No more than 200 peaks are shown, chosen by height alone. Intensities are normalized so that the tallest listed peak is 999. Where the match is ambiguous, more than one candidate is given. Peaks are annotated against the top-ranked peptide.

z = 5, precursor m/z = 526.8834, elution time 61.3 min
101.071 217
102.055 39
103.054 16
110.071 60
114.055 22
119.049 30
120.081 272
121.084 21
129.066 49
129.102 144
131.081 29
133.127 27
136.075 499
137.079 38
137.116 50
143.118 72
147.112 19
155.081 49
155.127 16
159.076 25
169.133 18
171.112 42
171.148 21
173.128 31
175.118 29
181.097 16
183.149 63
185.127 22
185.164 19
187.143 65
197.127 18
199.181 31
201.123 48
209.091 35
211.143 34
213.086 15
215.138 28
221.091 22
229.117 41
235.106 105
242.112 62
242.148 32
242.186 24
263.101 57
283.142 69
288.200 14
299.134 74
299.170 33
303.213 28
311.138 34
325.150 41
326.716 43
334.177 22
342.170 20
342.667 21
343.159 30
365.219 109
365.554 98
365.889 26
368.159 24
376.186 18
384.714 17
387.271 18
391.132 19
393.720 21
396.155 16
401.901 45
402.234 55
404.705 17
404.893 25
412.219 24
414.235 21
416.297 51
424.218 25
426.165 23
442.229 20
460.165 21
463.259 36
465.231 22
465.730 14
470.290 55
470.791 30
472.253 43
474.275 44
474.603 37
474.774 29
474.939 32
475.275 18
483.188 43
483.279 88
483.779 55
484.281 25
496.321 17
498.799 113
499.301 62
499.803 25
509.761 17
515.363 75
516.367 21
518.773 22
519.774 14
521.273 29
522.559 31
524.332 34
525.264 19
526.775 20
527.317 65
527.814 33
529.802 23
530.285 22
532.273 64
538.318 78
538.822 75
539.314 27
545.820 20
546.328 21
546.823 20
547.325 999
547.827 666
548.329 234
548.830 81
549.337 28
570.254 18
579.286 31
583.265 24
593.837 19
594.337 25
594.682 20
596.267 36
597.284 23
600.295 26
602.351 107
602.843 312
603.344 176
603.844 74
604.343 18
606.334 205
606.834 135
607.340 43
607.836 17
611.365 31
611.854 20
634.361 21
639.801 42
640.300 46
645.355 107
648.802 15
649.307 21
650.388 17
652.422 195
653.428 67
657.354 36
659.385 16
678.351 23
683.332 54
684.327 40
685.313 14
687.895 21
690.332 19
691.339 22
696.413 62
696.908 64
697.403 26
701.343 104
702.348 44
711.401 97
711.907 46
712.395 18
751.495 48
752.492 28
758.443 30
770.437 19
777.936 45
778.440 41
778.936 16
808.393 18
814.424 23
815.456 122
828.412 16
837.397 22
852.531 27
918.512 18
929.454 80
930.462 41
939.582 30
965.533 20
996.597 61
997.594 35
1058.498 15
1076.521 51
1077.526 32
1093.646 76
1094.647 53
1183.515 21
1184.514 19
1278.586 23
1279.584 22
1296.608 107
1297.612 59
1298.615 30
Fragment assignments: 147.112 y1 +K | 303.213 y2 +R | 416.297 y3 +L | 515.363 y4 +V | 652.422 y5 +H | 326.716 y5++ | 751.495 y6 +V | 852.531 y7 +T | 939.582 y8 +S | 470.290 y8++ | 996.597 y9 +G | 498.799 y9++ | 1093.646 y10 +P | 547.325 y10++ | 365.219 y10+++ | 611.365 y11++ +Q | 696.413 y13++ +GI | 777.936 y14++ +Y | 606.334 y16+++ +DF | 965.533 y17++ +L | 242.186 b2 +LK | 600.295 b5 +DDQ | 701.343 b6 +T | 814.424 b7 +L | 929.454 b8 +D | 465.231 b8++ | 1076.521 b9 +F | 1296.608 b11 +YG | 648.802 b11++ | 129.102 y1-H2O | 538.318 y10-H2O++ | 602.351 y11-H2O++ | 602.843 y11-NH3++ | 659.385 y12-NH3++ | 687.895 y13-NH3++ | 583.265 b5-NH3 | 683.332 b6-H2O | 342.170 b6-H2O++ | 342.667 b6-NH3++ | 1278.586 b11-H2O | 639.801 b11-H2O++ | 640.300 b11-NH3++ | 837.397 b15-H2O++ | 143.118 int(GI-CO) | 155.081 int(PG) | 171.112 int(GI) | 173.128 int(TV-CO) | 187.143 int(TL-CO) | 197.127 int(TL-H2O) | 201.123 int(TV) | 215.138 int(TL) | 221.091 int(YG) | 229.117 int(LD) | 235.106 int(DF-CO) | 242.112 int(PGS) | 242.148 int(IQ) | 263.101 int(DF) | 283.142 int(FY-CO) | 299.170 int(GIQ) | 311.138 int(FY) | 334.177 int(YGI) | 343.159 int(PGST) | 368.159 int(FYG) | 376.186 int(LDF) | 426.165 int(DFY) | 442.229 int(PGSTV) | 460.165 int(DDQT) | 483.188 int(DFYG) | 579.286 int(PGSTVH) | 101.071 imm(Q) | 110.071 imm(H) | 120.081 imm(F) | 136.075 imm(Y) | 121.084 imm(F) M+1 | 137.079 imm(Y) M+1 | 365.554 y10+++ M+1 | 365.889 y10+++ M+2 | 465.730 b8++ M+1 | 470.791 y8++ M+1 | 499.301 y9++ M+1 | 499.803 y9++ M+2 | 516.367 y4 M+1 | 538.822 y10-H2O++ M+1 | 547.827 y10++ M+1 | 548.329 y10++ M+2 | 548.830 y10++ M+3 | 603.344 y11-NH3++ M+1 | 603.844 y11-NH3++ M+2 | 604.343 y11-NH3++ M+3 | 649.307 b11++ M+1 | 653.428 y5 M+1 | 702.348 b6 M+1 | 752.492 y6 M+1 | 778.440 y14++ M+1 | 778.936 y14++ M+2 | 930.462 b8 M+1 | 997.594 y9 M+1 | 1077.526 b9 M+1 | 1094.647 y10 M+1 | 1279.584 b11-H2O M+1 | 1297.612 b11 M+1 | 1298.615 b11 M+2
Best match: LKDDQTLDFYGIQPGSTVHVLRK (0.99)
Mods: none | Formula: C118H188N32O36 | Calculated mass: 2629.3864 Da | Error: -2.2 ppm | Matched intensity: 72% | Backbone bonds with an ion: 19 of 22 | Protein match: Ubiquitin-like protein 7 (UBL7, Q96S82) | Protein positions: 70-92 | Organism: Homo sapiens | Order taken from the database: L1-K2, D3-Q5

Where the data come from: The analysed material came from Homo sapiens. The sample: extract: whole proteome; method: triplex SILAC (light/medium/heavy), basic reversed-phase fractionation, Q Exactive; silac mix: light lenalidomide 1 uM, medium lenalidomide 10 uM, heavy DMSO; fraction: 15. Protease: trypsin. These are HCD spectra.